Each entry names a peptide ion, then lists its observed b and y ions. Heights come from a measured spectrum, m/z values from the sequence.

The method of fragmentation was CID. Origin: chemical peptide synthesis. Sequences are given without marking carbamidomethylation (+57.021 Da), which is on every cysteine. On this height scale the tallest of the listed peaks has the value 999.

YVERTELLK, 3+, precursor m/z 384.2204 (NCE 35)
147.113,25 y1;
187.144,1 y3(2+);
260.197,8 y2;
263.139,133 b2;
274.645,7 b4(2+);
325.169,4 b5(2+);
373.281,34 y3;
380.240,1 y6(2+);
392.182,39 b3;
444.761,999 y7(2+);
494.295,265 y8(2+);
502.324,9 y4;
502.774,9 b8(2+);
548.283,3 b4;
603.371,9 y5;
649.330,1 b5;
759.472,1 y6;
778.373,3 b6;
888.515,1 y7;
891.457,8 b7

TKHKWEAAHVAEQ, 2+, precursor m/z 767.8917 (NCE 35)
230.150,20 b2;
276.119,13 y2;
347.156,26 y3;
363.182,2 y7(2+);
367.209,25 b3;
441.235,1 b7(2+);
446.225,39 y4;
495.304,58 b4;
520.743,1 y9(2+);
545.283,45 b9(2+);
583.283,146 y5;
594.817,238 b10(2+);
630.336,221 b11(2+);
653.320,467 y11(2+);
654.321,123 y6;
681.383,64 b5;
694.857,999 b12(2+);
717.368,16 y12(2+);
725.358,135 y7;
810.426,102 b6;
854.400,83 y8;
881.463,80 b7;
952.500,173 b8;
1040.480,294 y9;
1089.559,135 b9;
1168.575,129 y10;
1188.627,171 b10;
1259.664,91 b11;
1305.633,122 y11;
1388.707,27 b12

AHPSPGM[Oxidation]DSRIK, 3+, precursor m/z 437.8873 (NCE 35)
147.113,2 y1;
197.098,1 b4(2+);
209.103,224 b2;
252.169,11 y4(2+);
260.197,1 y2;
274.135,1 b6(2+);
306.156,1 b3;
309.682,1 y5(2+);
347.652,3 b7(2+);
383.200,1 y6(2+);
393.188,4 b4;
405.166,1 b8(2+);
411.711,1 y7(2+);
460.237,69 y8(2+);
490.241,1 b5;
503.330,16 y4;
503.753,16 y9(2+);
526.733,1 b10(2+);
547.262,5 b6;
552.279,999 y10(2+);
583.275,8 b11(2+);
618.357,6 y5;
620.809,1 y11(2+);
694.298,1 b7;
765.392,1 y6;
809.325,4 b8;
822.414,1 y7;
919.467,5 y8;
1006.499,1 y9

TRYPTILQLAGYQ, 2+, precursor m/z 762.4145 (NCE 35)
258.156,81 b2;
310.140,144 y2;
366.706,6 b6(2+);
367.161,168 y3;
421.219,145 b3;
423.248,14 b7(2+);
438.198,255 y4;
487.277,9 b8(2+);
518.272,20 b4;
543.819,35 b9(2+);
551.282,311 y5;
579.338,105 b10(2+);
607.848,217 b11(2+);
619.320,117 b5;
679.341,381 y6;
689.380,999 b12(2+);
711.891,33 y12(2+);
732.404,603 b6;
792.425,391 y7;
845.488,523 b7;
905.509,49 y8;
973.547,444 b8;
1006.557,19 y9;
1086.631,549 b9;
1103.609,160 y10;
1157.668,784 b10;
1214.689,271 b11;
1266.673,163 y11;
1377.753,385 b12

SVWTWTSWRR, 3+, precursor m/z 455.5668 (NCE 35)
166.114,6 y2(2+);
175.119,80 y1;
187.108,121 b2;
259.153,8 y3(2+);
331.220,18 y2;
353.193,22 y5(2+);
373.187,26 b3;
446.233,335 y6(2+);
474.235,19 b4;
496.757,69 y7(2+);
517.299,62 y3;
589.796,999 y8(2+);
604.331,31 y4;
639.331,31 y9(2+);
660.314,8 b5;
705.379,2 y5;
761.362,2 b6;
848.394,5 b7

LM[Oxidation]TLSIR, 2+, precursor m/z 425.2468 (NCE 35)
175.119,28 y1;
261.127,212 b2;
288.203,19 y2;
295.187,1 y5(2+);
362.174,73 b3;
368.705,72 y6(2+);
375.235,132 y3;
475.258,31 b4;
488.319,119 y4;
562.291,3 b5;
589.367,999 y5;
675.375,7 b6;
736.402,44 y6

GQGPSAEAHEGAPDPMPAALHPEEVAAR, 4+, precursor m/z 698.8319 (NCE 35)
243.109,10 b3;
246.156,2 y2;
303.491,1 y8(3+);
317.193,1 y3;
340.162,2 b4;
341.186,3 y9(3+);
386.203,15 y7(2+);
388.544,1 y11(3+);
416.262,9 y4;
418.188,1 b9(2+);
427.194,1 b5;
454.733,6 y8(2+);
464.575,10 y13(3+);
482.710,10 b10(2+);
496.926,204 y14(3+);
498.231,8 b6;
511.220,9 b11(2+);
511.275,9 y9(2+);
535.268,9 y15(3+);
545.304,5 y5;
546.739,94 b12(2+);
546.793,94 y10(2+);
567.619,999 y16(3+);
582.312,7 y11(2+);
591.298,17 y17(3+);
595.265,11 b13(2+);
610.305,10 y18(3+);
627.273,8 b7;
630.838,277 y12(2+);
652.779,271 b14(2+);
674.347,24 y6;
674.643,24 b21(3+);
701.305,1 b15(2+);
706.994,1 b22(3+);
722.685,76 y21(3+);
744.885,542 y14(2+);
750.008,4 b23(3+);
765.699,100 y22(3+);
766.825,37 b16(2+);
771.400,47 y7;
802.398,51 y15(2+);
815.352,2 b17(2+);
835.369,8 b9;
849.724,2 b26(3+);
850.870,825 b18(2+);
850.925,825 y16(2+);
873.403,3 b27(3+);
886.389,11 b19(2+);
886.443,11 y17(2+);
908.458,27 y8;
914.954,32 y18(2+);
942.931,7 b20(2+);
964.412,1 b10;
1011.460,2 b21(2+);
1021.433,7 b11;
1021.543,7 y9;
1092.470,165 b12;
1092.580,165 y10;
1163.617,1 y11;
1189.029,2 b24(2+);
1260.670,6 y12;
1304.550,13 b14;
1391.710,1 y13;
1488.763,1 y14;
1532.643,1 b16

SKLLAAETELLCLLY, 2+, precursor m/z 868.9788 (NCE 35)
295.165,113 y2;
329.218,51 b3;
357.213,4 b7(2+);
407.737,20 b8(2+);
408.249,104 y3;
442.302,206 b4;
472.258,8 b9(2+);
513.340,239 b5;
568.280,406 y4;
584.377,308 b6;
585.342,137 b11(2+);
665.358,929 b12(2+);
681.364,147 y5;
713.419,534 b7;
721.900,999 b13(2+);
778.442,689 b14(2+);
794.448,153 y6;
814.467,169 b8;
825.463,67 y14(2+);
923.491,138 y7;
943.509,244 b9;
1024.538,155 y8;
1056.594,333 b10;
1153.581,202 y9;
1169.678,895 b11;
1224.618,200 y10;
1295.655,194 y11;
1329.708,512 b12;
1408.739,42 y12;
1442.792,521 b13;
1521.823,39 y13

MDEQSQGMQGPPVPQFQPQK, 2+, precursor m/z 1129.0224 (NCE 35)
372.224,79 y3;
376.117,3 b3;
500.283,20 y4;
504.176,9 b4;
583.322,1 y10(2+);
591.208,8 b5;
647.351,36 y5;
675.862,1 y12(2+);
719.266,21 b6;
741.382,4 y13(2+);
775.410,10 y6;
776.288,16 b7;
833.922,4 y15(2+);
872.462,999 y7;
877.438,44 y16(2+);
907.328,47 b8;
941.467,18 y17(2+);
971.531,9 y8;
1005.989,27 y18(2+);
1035.387,144 b9;
1063.502,2 y19(2+);
1068.584,22 y9;
1092.408,156 b10;
1165.636,271 y10;
1189.461,6 b11;
1222.658,338 y11;
1286.514,1 b12;
1350.716,114 y12;
1385.582,438 b13;
1481.757,29 y13;
1482.635,28 b14;
1538.778,86 y14;
1610.694,19 b15;
1666.837,10 y15;
1753.869,8 y16;
1757.762,27 b16;
1881.928,1 y17;
1885.821,79 b17;
1982.874,1 b18

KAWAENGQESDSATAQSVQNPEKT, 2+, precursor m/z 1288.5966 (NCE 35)
386.219,45 b3;
457.256,151 b4;
474.256,459 y4;
586.298,112 b5;
588.299,314 y5;
652.281,30 b12(2+);
700.341,245 b6;
716.357,195 y6;
757.363,106 b7;
815.426,99 y7;
846.390,21 y16(2+);
885.421,180 b8;
902.458,530 y8;
910.419,12 y17(2+);
994.951,8 b19(2+);
1014.464,405 b9;
1030.516,224 y9;
1095.991,40 y21(2+);
1101.496,539 b10;
1101.553,539 y10;
1202.601,474 y11;
1216.523,999 b11;
1224.549,137 y23(2+);
1273.638,119 y12

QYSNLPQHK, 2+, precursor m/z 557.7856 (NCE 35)
255.145,8 y4(2+);
284.172,61 y2;
292.129,95 b2;
311.687,7 y5(2+);
368.709,38 y6(2+);
379.161,64 b3;
412.225,189 y7(2+);
412.230,189 y3;
484.733,123 b8(2+);
493.204,292 b4;
509.283,999 y4;
606.288,108 b5;
622.367,143 y5;
703.341,19 b6;
736.410,235 y6;
823.442,411 y7;
831.400,30 b7;
968.458,131 b8;
986.505,111 y8

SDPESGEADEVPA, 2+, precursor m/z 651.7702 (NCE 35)
187.108,102 y2;
203.066,2 b2;
286.176,87 y3;
300.119,43 b3;
415.219,67 y4;
429.162,66 b4;
516.194,57 b5;
530.246,91 y5;
573.215,41 b6;
601.283,206 y6;
702.258,239 b7;
730.325,28 y7;
773.295,133 b8;
787.347,49 y8;
874.379,119 y9;
888.322,35 b9;
1003.421,4 y10;
1017.364,141 b10;
1100.474,8 y11;
1116.433,999 b11;
1213.485,2 b12